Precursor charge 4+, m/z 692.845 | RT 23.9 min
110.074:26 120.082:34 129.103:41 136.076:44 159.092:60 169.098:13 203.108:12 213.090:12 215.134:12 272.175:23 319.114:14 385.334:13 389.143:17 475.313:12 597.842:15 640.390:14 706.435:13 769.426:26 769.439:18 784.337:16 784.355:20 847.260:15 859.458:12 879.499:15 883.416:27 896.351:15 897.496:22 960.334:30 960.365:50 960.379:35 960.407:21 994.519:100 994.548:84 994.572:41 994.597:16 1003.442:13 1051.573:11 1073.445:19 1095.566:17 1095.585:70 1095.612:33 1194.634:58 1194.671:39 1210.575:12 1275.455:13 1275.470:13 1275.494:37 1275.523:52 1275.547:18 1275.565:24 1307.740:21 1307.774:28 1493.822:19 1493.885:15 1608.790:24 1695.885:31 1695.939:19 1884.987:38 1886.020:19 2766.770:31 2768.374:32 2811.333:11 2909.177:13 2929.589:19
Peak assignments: y5 = 640.390, y6 = 769.426, y7 = 897.496, y8 = 994.548, y9 = 1095.585, y10 = 1194.671, y10(2+) = 597.842, y11 = 1307.740, y12 = 1493.822, y14 = 1695.885, b8 = 960.365, b9 = 1073.445, b11 = 1275.494, internal-SDW = 389.143, imm H = 110.074, imm W = 159.092
Leading candidate: LPDQDEM(ox)DLSDWLVTPQESHKLR (fairly high, 90%)
Modifications: oxidation on M7; Elemental formula: C119H186N32O42S; Calculated mass: 2767.3123 Da; Intensity explained: 33%; From protein: Nuclear receptor coactivator 4 (NCOA4, Q13772); Species: Homo sapiens; Neutral mass: 2767.351 Da; Stretches of unproven order: L1-D8, S10-D11, S19-R23

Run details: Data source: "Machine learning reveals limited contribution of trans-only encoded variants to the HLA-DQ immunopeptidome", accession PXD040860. Sample source (organism): Homo sapiens. Recorded for this sample: run type: fraction series; strain: IHW09090; material: HLA-homozygous B lymphoblastoid cells; medium: RPMI with 15% fetal bovine serum and sodium pyruvate; extract: HLA-DQ-bound peptides (SPVL3 antibody affinity eluate); fraction: RP-HPLC fraction 24. Prep note: protease digestion skipped. Recorded on TripleTOF 5600.